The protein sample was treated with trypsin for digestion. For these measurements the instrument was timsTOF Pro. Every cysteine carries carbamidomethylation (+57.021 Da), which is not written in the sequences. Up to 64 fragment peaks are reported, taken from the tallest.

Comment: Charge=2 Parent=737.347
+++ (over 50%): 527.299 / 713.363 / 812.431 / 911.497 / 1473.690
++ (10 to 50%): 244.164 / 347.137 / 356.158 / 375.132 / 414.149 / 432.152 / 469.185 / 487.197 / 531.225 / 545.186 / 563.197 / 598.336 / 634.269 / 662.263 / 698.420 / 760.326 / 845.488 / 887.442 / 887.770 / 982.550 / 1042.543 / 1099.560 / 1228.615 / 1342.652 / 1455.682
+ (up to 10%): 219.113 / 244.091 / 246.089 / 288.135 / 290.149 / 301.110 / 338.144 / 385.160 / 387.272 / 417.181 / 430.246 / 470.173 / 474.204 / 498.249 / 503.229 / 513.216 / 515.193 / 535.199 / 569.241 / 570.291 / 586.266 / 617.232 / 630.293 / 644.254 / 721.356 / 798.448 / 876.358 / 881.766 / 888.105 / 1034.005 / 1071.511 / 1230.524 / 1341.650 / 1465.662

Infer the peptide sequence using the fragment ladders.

From precursor m/z 737.347 and charge 2+, the neutral mass comes to 1472.679 Da.

y ladder as read from the C-terminus, with water plus a proton (19.018) as the base:
y2 244.164: +225.146 = tentatively K + P, order unknown
y3 430.246: +186.082 = W
y4 527.299: +97.053 = P
y5 598.336: +71.037 = A
y6 713.363: +115.027 = D
y7 812.431: +99.068 = V
y8 911.497: +99.066 = V
y9 1042.543: +131.046 = M
y10 1099.560: +57.017 = G
y11 1228.615: +129.055 = E
y ion 1342.652: +114.037 = perhaps N, or G + G
Interval from the last y ion to the full peptide (MH+): 131.03 = M

b series from the N-terminal end, starting value H+ (1.007):
b ion 246.089: +245.082 = tentatively M + N, order unknown
b ion 375.132: +129.043 = E
b ion 432.152: +57.020 = G
b ion 563.197: +131.045 = M
b ion 662.263: +99.066 = V
b ion 876.358: +214.095 = tentatively D + V, order unknown
b ion 1230.524: +354.166 = residues not identified by this step
What remains between the final b ion and the whole peptide (MH+, less water)? 225.15 = tentatively K + P, order unknown

Putting the steps together: M<114.037>EGMVVDAPW<225.146>. This is not a full sequence.

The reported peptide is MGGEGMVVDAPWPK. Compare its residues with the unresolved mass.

- GG: calculated 114.043, observed 114.037
- PK: calculated 225.148, observed 225.146
Whole peptide: calculated 1472.679 Da, measured 1472.679.

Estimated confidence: 0.99
Peak assignments: 812.431 y7, 1473.690 precursor, 911.497 y8, 713.363 y6, 527.299 y4, 1099.560 y10, 598.336 y5, 662.263 b7, 563.197 b6, 375.132 b4, 1042.543 y9, 545.186 b6-H2O, 244.164 y2, 432.152 b5, 414.149 b5-H2O, 634.269 a7, 1342.652 y13, 347.137 a4, 1228.615 y11, 430.246 y3, 644.254 b7-H2O, 535.199 a6, 246.089 b3, 876.358 b9, 1230.524 b12, 244.091 GGE internal, 417.181 EGMV internal
Likely also present: AFAEGQLAPHSADWDENKHFPVDVLR/4 at m/z 738.11, with 219.113 b2, 290.149 b3, 387.272 y3, 698.420 y6, 845.488 y7, 982.550 y8